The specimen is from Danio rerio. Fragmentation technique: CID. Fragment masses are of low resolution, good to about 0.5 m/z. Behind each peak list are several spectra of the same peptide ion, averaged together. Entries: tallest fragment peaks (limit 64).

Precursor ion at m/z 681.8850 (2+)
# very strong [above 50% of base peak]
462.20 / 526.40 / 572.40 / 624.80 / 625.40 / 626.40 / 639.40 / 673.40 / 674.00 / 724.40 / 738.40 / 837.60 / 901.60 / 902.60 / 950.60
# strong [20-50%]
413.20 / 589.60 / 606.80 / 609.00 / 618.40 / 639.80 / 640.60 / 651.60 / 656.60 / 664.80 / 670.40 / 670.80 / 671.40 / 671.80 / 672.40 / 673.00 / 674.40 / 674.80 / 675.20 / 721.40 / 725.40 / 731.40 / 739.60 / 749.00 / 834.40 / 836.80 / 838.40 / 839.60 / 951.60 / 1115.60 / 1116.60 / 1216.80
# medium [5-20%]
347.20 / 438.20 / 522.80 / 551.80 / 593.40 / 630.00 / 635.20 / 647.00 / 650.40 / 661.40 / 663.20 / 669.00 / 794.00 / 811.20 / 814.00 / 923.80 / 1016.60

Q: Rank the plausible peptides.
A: GAQGVILVYDVTK 99%

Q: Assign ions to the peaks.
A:
y5	625.40
y4	462.20
b9	901.60
b8	738.40
y6	724.40
y8	950.60
b9 M+1	902.60
b7	639.40
y7	837.60
y5 M+1	626.40
b6	526.40
y6 M+1	725.40
precursor-H2O^2	673.00
y8 M+1	951.60
b5	413.20
y7 M+1	838.40
b12 or y11-H2O	1216.80
b8 M+1	739.60
b8-NH3	721.40
b11	1115.60
y3	347.20
b10	1016.60